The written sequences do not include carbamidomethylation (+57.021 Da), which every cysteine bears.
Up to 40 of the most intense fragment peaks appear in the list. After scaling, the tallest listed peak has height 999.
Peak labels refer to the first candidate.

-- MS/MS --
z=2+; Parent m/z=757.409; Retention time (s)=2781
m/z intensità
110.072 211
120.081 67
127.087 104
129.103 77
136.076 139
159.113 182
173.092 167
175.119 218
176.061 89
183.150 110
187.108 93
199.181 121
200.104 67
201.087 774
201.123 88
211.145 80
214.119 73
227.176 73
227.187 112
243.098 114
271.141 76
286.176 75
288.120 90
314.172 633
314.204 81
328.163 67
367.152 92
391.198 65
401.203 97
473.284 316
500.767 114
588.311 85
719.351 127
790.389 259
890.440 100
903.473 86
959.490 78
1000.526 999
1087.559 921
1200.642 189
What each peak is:
175.119	y1 +R
473.284	y4 +QGL
588.311	y5 +D
719.351	y6 +M
790.389	y7 +A
903.473	y8 +I
1000.526	y9 +P
500.767	y9^2+
1087.559	y10 +S
1200.642	y11 +I
201.087	b2 +AE
314.172	b3 +L
173.092	a2
286.176	a3
183.150	int(PI-28)
199.181	int(LI-28)
201.123	int(IS)
211.145	int(PI)
227.176	int(LI)
Suggested sequence: AELISPIAMDQGLR (prob. 0.99)
PTMs: none
Molecular formula: C65H112N18O21S
Theoretical neutral mass: 1512.7970 Da
Intensity explained: 72%
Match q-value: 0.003
Protein: Elongation factor Tu (tufB, A0A0S4KU72)
Residues: 368-381
Organism: Candidatus Nitrospira
Cleavage: one end was not made by the enzyme

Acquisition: The sample comes from Candidatus Nitrospira inopinata. Cells lysed in urea/thiourea, reduced with DTT, alkylated with iodoacetamide, trypsin digested, desalted on C18 ZipTips; nanoLC-MS on Q Exactive HF, Orbitrap MS 350-1550 m/z at 120,000 resolution. Digested with trypsin. The spectra come from Q Exactive HF, and fragmentation was by HCD.